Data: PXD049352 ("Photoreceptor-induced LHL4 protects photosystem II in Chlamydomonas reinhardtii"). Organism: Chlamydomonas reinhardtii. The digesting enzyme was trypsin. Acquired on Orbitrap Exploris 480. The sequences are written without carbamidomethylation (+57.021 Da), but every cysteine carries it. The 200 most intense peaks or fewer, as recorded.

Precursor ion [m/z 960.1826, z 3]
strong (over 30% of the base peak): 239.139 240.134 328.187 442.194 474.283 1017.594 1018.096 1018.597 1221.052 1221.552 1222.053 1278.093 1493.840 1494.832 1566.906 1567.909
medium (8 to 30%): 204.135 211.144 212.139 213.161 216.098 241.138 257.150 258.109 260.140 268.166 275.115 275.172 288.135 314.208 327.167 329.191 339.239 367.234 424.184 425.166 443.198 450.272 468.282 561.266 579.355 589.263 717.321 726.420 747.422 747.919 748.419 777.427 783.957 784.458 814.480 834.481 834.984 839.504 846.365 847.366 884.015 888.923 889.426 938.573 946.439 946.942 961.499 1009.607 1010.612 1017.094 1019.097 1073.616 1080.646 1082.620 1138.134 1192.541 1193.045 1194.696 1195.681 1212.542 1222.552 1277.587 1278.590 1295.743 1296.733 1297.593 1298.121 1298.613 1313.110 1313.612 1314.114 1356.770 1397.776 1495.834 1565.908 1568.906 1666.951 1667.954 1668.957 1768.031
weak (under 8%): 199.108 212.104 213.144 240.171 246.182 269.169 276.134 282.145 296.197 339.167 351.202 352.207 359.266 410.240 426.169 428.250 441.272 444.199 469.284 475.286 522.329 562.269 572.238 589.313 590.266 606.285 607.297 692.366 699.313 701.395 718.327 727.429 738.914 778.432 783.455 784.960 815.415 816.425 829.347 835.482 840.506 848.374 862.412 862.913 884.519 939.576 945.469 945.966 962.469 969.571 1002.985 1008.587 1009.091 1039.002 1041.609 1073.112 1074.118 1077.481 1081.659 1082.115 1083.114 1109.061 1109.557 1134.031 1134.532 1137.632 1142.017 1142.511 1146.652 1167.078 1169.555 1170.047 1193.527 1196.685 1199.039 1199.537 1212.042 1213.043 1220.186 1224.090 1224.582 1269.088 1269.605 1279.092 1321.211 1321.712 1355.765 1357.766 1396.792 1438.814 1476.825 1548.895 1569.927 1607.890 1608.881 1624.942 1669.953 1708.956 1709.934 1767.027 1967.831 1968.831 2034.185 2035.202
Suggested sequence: [+26.0157]-VNSDFQEPGLVTPLGTLLRPLNSEAGK
Estimated confidence: 40%
Precursor neutral mass: 2877.526 Da
Matched peaks: 204.135 (y2); 212.139 (a2); 213.144 (a2 isotope); 240.134 (b2); 241.138 (b2 isotope); 275.172 (y3); 327.167 (b3); 424.184 (b4-18); 425.166 (b4-17); 426.169 (b4-17 isotope); 442.194 (b4); 443.198 (b4 isotope); 444.199 (b4 2nd isotope); 561.266 (a5); 562.269 (a5 isotope); 572.238 (b5-17); 589.263 (b5); 590.266 (b5 isotope); 699.313 (b6-18); 717.321 (b6); 718.327 (b6 isotope); 726.420 (y14-17^2+); 783.455 (y15^2+); 846.365 (b7); 847.366 (b7 isotope); 848.374 (b7 2nd isotope); 1008.587 (y20-17^2+); 1009.091 (y20-17^2+ isotope); 1017.094 (y20^2+); 1137.632 (b21^2+); 1138.134 (b21^2+ isotope); 1355.765 (y13); 1565.908 (y15); 1666.951 (y16)